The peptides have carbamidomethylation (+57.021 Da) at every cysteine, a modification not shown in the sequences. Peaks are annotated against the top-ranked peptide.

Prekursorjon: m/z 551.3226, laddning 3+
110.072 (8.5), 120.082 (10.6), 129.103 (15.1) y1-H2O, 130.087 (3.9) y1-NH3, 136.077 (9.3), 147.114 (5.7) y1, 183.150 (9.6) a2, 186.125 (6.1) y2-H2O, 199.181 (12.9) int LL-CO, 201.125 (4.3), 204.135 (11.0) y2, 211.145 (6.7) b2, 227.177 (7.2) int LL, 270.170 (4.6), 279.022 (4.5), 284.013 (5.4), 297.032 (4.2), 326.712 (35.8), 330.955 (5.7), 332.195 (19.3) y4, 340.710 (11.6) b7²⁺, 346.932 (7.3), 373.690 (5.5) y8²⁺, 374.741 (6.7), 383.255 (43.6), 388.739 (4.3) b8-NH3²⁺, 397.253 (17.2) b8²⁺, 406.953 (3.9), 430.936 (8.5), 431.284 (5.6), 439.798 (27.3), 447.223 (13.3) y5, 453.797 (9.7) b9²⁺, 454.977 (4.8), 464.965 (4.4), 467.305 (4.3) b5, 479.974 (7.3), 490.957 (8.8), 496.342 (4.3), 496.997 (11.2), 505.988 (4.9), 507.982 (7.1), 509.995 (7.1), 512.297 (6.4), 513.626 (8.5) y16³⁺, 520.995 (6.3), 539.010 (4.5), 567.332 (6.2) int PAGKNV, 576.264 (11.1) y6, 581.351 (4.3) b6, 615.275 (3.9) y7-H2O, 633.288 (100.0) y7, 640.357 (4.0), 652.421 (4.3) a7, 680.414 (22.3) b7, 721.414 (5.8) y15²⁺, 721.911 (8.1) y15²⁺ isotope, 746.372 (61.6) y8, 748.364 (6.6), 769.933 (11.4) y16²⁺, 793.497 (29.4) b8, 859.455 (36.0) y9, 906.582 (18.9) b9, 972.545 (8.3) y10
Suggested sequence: LPAGKNVLLLGEDGAGK
Confidence: 99%
Could also be: none close
Monoisotopic mass: 1650.9305 Da
Precursor error: +9.4 ppm
Bond coverage: 13 of 16
Protein: Cytoplasmic dynein 1 light intermediate chain 1 (DYNC1LI1, Q9Y6G9)
Residues: 64-80
Taxon: Homo sapiens
Residues whose order the peaks leave open: A3-K5, G14-A15

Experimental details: The biological source of the sample is Homo sapiens. The digestion used trypsin. Fragmentation: HCD.